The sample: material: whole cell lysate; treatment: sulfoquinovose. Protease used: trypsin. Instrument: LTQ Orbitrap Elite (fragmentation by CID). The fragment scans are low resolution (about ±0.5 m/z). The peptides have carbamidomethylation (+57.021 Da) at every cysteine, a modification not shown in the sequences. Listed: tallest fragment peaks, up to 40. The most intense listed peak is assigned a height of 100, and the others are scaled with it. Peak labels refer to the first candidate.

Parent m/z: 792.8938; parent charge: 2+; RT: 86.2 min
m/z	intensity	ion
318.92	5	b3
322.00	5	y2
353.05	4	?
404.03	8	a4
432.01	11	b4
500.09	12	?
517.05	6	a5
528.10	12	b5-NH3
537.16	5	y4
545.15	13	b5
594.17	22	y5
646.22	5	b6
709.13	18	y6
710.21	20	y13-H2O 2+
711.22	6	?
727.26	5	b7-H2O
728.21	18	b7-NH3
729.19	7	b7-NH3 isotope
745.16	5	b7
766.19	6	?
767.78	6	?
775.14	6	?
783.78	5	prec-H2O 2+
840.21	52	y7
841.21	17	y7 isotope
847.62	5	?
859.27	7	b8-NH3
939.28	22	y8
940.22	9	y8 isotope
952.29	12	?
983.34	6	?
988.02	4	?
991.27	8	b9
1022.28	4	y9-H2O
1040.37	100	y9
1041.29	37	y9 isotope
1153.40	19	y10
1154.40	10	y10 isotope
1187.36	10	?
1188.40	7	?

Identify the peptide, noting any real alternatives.
FGNLITVMDGSQFR
ID confidence: 99%

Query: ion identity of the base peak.
The peak at m/z 1040.37 is assigned to y9, which represents the last 9 residues (TVMDGSQFR), charge 1+.

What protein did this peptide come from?
Thymidylate kinase (ELH90_35460, A0A7M3DJD9, Rhizobium leguminosarum), residues 95 to 108 (shared; other genes: 1).